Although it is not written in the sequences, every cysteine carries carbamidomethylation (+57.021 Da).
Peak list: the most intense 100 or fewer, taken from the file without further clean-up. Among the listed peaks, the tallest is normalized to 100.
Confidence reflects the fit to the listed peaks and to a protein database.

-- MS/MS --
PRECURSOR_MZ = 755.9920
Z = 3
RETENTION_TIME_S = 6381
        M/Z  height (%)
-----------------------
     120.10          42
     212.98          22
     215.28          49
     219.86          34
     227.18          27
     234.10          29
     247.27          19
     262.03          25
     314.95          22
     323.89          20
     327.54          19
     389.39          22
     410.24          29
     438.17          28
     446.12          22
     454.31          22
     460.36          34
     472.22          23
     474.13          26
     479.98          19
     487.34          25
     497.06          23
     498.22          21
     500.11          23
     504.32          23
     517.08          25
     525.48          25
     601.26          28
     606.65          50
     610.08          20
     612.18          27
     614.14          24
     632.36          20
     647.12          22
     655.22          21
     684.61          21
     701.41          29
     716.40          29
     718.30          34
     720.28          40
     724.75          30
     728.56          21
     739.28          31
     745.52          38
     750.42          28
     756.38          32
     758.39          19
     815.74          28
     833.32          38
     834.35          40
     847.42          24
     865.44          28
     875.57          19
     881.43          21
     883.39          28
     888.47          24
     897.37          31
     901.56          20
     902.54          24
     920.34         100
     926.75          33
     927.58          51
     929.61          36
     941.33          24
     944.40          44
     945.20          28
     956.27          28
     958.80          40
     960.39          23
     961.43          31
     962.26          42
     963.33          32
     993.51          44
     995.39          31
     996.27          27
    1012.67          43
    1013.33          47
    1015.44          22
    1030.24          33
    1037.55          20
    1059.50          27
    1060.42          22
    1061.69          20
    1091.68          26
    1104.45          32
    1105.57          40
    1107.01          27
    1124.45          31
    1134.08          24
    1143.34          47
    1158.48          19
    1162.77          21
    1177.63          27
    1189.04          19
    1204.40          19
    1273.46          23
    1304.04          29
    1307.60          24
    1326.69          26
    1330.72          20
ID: KMEDLTM[+15.9949]QMFNMEDDMLK
Confidence: 85%
Other contenders: anything else, 15%
Formula: C93H152N22O33S5
Calculated monoisotopic mass: 2264.9496 Da
Bonds covered: 8 of 17
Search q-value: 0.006
Species: Homo sapiens
Residues whose order the peaks leave open: K1-D4, L5-T6, E13-K18
Identified fragments: 120.10 immonium F; 504.32 b(4); 701.41 y(11)++ or b(6)-NH3; 718.30 b(6); 750.42 y(6); 847.42 b(7)-H2O; 865.44 b(7); 881.43 y(7); 993.51 b(8); 995.39 y(8); 1124.45 b(9); 1273.46 y(10)

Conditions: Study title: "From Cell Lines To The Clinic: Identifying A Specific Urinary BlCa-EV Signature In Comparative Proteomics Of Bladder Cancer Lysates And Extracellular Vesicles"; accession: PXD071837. The sample material stems from Homo sapiens. Proteins were cut into peptides with trypsin. Instrument used: Orbitrap Eclipse. Fragmentation used: HCD. The fragment scans are low resolution (about ±0.5 m/z).